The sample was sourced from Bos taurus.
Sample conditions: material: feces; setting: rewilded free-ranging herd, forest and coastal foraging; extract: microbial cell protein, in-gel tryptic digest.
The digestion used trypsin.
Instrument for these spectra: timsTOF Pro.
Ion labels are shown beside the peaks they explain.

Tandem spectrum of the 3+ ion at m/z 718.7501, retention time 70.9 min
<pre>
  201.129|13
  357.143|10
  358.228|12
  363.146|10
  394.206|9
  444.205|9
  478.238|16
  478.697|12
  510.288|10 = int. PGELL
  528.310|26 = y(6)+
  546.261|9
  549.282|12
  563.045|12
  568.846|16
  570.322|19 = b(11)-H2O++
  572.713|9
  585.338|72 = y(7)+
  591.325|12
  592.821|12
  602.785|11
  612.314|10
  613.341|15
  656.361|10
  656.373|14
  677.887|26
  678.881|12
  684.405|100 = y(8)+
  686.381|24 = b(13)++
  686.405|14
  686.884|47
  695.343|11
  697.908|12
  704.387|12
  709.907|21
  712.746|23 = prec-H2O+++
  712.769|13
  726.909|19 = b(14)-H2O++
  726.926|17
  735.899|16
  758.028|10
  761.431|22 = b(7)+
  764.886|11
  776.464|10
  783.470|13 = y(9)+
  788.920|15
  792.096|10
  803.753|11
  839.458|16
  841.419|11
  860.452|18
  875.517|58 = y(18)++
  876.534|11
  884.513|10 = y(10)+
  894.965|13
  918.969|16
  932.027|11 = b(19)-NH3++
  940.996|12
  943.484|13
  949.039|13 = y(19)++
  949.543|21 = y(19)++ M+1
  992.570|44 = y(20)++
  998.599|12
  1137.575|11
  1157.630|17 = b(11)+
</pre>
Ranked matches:
- GLSFTVRPGELLTVVGPVGAGK (0.90)
Modified residues: none
Formula: C98H164N26O28
Theoretical neutral mass: 2153.2208 Da
Mass error: +3.5 ppm
Intensity explained: 44%
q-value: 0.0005